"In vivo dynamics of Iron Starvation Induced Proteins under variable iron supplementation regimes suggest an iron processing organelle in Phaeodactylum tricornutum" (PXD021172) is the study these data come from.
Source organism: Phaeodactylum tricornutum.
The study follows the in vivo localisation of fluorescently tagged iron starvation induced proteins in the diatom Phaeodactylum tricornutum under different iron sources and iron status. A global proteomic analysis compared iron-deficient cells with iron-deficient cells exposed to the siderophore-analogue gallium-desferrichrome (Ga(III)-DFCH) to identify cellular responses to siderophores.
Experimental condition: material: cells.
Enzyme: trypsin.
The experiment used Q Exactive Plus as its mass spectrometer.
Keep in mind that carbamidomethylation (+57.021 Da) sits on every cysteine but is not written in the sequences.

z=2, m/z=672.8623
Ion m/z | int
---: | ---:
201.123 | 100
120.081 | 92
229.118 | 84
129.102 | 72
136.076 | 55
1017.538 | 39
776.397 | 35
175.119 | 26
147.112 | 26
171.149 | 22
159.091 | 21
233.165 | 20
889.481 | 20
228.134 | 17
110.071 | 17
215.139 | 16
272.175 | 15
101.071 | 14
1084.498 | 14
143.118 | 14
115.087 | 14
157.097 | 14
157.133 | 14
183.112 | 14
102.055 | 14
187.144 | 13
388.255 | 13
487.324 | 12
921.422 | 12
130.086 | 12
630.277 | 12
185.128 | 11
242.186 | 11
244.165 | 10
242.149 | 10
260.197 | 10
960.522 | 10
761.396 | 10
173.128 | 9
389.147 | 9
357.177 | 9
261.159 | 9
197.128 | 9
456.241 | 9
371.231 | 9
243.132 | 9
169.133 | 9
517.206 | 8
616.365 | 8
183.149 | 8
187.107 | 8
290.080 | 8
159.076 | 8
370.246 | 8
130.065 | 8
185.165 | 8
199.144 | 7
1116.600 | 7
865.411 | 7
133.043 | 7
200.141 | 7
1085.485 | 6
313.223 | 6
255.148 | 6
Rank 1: DLVGAICEVQLK [99%]
Molecular formula: C58H101N15O19S; Theoretical neutral mass: 1343.7119 Da; Share of listed intensity explained: 50%; Bonds covered: 10 of 11; Source protein: Triosephosphate isomerase (PHATRDRAFT_18228, B7FSQ0)
Matched peaks: y1 +K 147.11, y2 +L 260.20, y3 +Q 388.26, y4 +V 487.32, y5 +E 616.37, y6 +C 776.40, y7 +I 889.48, y8 +A 960.52, y9 +G 1017.54, y10 +V 1116.60, b2 +DL 229.12, b5 +VGA 456.24, y1-H2O 129.10, y1-NH3 130.09, y2-H2O 242.19, y3-H2O 370.25, y3-NH3 371.23, a2 201.12, int(VGA) 228.13, int(GAI) 242.15, int(EVQ) 357.18, int(CEV) 389.15, int(CEVQ) 517.21, imm(Q) 101.07, imm(E) 102.06, imm(C(cam)) 133.04